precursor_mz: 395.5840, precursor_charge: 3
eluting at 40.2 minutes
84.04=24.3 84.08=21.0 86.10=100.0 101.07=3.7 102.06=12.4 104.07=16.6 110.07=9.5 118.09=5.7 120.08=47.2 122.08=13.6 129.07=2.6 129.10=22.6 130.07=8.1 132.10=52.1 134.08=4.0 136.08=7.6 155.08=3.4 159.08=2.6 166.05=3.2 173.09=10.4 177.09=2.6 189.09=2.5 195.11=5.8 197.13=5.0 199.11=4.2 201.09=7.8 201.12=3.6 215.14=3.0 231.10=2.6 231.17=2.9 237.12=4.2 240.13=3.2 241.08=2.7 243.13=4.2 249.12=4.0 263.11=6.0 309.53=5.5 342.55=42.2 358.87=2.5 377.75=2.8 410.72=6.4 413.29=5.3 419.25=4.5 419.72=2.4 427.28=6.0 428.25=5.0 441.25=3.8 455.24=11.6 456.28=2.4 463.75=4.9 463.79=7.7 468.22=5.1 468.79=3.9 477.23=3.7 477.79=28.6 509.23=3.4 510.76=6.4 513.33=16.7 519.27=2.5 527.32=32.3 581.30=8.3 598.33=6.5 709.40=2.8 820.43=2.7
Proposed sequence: AEKRLKEVVL
Estimated confidence: 0.90
Other possibilities: none in contention
Molecular formula: C53H97N15O15 | Error: +1.1 ppm | Order not fixed by the main ion series: A1-E2, K3-E7
Assigned peaks: 84.04 [imm(E-H2O)], 84.08 [imm(K-NH3)], 86.10 [imm(L/I)], 102.06 [imm(E)], 132.10 [y1], 173.09 [a2], 201.09 [b2], 231.17 [y2], 419.25 [b7-H2O++], 428.25 [b7++], 468.79 [b8-H2O++], 477.79 [b8++], 527.32 [b9++]

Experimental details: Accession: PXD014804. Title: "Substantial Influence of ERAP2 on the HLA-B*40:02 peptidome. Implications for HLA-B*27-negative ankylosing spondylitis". Species: Homo sapiens. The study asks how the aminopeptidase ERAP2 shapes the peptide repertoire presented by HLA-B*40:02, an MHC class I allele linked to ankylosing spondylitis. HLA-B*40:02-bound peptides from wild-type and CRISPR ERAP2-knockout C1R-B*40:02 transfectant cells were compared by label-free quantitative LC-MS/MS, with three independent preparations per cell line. Conditions of this sample: strain: HMy2.C1R transfected with HLA-B*40:02; material: B lymphoblastoid cells; extract: HLA class I-bound peptides (W6/32 immunoaffinity, acid elution). The analysis was done without digesting the sample with a protease. Mass spectrometer Q Exactive, fragmentation HCD.